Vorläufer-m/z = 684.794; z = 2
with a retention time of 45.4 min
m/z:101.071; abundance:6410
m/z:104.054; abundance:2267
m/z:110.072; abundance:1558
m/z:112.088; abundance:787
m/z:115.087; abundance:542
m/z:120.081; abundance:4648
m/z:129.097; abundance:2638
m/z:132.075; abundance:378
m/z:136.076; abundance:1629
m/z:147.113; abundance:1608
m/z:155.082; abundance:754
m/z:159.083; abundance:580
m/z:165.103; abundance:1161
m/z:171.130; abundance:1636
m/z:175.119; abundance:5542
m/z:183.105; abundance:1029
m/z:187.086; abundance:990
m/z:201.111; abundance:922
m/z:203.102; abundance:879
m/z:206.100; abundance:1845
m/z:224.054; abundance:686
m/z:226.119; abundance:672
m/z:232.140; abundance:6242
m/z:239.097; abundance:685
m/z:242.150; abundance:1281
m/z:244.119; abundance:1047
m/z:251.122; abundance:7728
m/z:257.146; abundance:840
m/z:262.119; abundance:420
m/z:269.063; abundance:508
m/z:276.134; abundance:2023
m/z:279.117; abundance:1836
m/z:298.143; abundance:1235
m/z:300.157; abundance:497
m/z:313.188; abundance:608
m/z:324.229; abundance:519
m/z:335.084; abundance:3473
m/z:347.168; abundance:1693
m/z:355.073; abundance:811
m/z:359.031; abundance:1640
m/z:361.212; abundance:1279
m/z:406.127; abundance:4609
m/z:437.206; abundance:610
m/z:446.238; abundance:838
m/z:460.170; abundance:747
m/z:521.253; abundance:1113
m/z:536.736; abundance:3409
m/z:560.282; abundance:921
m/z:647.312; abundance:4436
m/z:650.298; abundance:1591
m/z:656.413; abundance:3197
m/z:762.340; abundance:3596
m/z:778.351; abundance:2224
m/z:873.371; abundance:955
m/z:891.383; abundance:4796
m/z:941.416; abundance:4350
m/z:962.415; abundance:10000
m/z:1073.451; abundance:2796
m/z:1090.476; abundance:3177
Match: MFQAEDSNVDGR [99%]
PTMs: none | Formula: C55H85N17O22S | Calculated monoisotopic mass: 1367.5776 Da | Intensity explained: 58% | Cleavages seen: 10 of 11 | Protein match: Importin-13 (IPO13, Q5ZIC8) | Location: 144-155 | Protein's organism: Gallus gallus | Precursor neutral mass: 1367.573 Da
Annotation:
101.071  imm. Q
104.054  imm. M
112.088  imm. R-NH3
120.081  imm. F
175.119  y1+
232.140  y2+
251.122  a2+
276.134  int FQ
279.117  b2+
347.168  y3+
446.238  y4+
536.736  y10-H2O++
560.282  y5+
647.312  y6+
762.340  y7+
873.371  y8-H2O+
891.383  y8+
962.415  y9+
1073.451  y10-NH3+
1090.476  y10+

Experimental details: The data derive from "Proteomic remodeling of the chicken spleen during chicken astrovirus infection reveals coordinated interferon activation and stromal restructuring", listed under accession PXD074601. Taxonomy: Gallus gallus. Proteins were digested with trypsin. Source instrument: Q Exactive.